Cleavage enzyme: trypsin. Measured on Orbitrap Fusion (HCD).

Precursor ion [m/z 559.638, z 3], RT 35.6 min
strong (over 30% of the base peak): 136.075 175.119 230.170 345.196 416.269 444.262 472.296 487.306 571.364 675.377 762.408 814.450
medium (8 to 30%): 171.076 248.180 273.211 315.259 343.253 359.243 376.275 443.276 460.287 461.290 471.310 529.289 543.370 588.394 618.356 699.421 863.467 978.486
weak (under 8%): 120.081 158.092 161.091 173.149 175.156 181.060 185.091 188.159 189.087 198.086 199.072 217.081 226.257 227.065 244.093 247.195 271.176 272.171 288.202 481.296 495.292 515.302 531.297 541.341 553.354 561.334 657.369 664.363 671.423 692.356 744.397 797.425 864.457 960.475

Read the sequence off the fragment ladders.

For precursor m/z 559.638 and charge 3+: neutral mass 1675.892 Da.

Reading from the C-terminal end, the y series starts at water plus a proton (19.018):
y1 175.119: +156.101 = R
y2 288.202: +113.083 = L/I
y3 359.243: +71.041 = A
y4 460.287: +101.044 = T
y5 561.334: +101.047 = T
y6 618.356: +57.022 = G
y7 675.377: +57.021 = G
y8 762.408: +87.031 = S
y10 978.486: +216.078 = a gap (could be D + T, or E + S, in either order)
What is left from the last y ion to MH+: 698.41 = residues not identified by this step

b ions read from the N-terminal end; the starting point is a proton (1.007):
b1 343.253: +342.246 = L/I with the terminal +229.16
b2 472.296: +129.043 = E
b3 571.364: +99.068 = V
b4 699.421: +128.057 = Q
b5 814.450: +115.029 = D

From b 814.450, y 762.408 and the neutral mass: 101.05 = T

Calculated mass 1675.894 Da; matched peptide [+229.1629]-IEVQDTSGGTTALR. These steps cannot tell L from I.

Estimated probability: 99%
Marked peaks: 175.119 (y(1)), 288.202 (y(2)), 359.243 (y(3)), 460.287 (y(4)), 561.334 (y(5)), 618.356 (y(6)), 675.377 (y(7)), 762.408 (y(8)), 978.486 (y(10)), 343.253 (b(1)), 472.296 (b(2)), 571.364 (b(3)), 699.421 (b(4)), 814.450 (b(5)), 158.092 (y(1)-NH3), 271.176 (y(2)-NH3), 657.369 (y(7)-H2O), 744.397 (y(8)-H2O), 960.475 (y(10)-H2O), 553.354 (b(3)-H2O), 797.425 (b(5)-NH3), 315.259 (a(1)), 543.370 (a(3)), 671.423 (a(4)), 161.091 (int(TS-CO)), 171.076 (int(TS-H2O)), 189.087 (int(TS)), 199.072 (int(DT-H2O)), 217.081 (int(DT)), 244.093 (int(QD)), 230.170 (intact tag)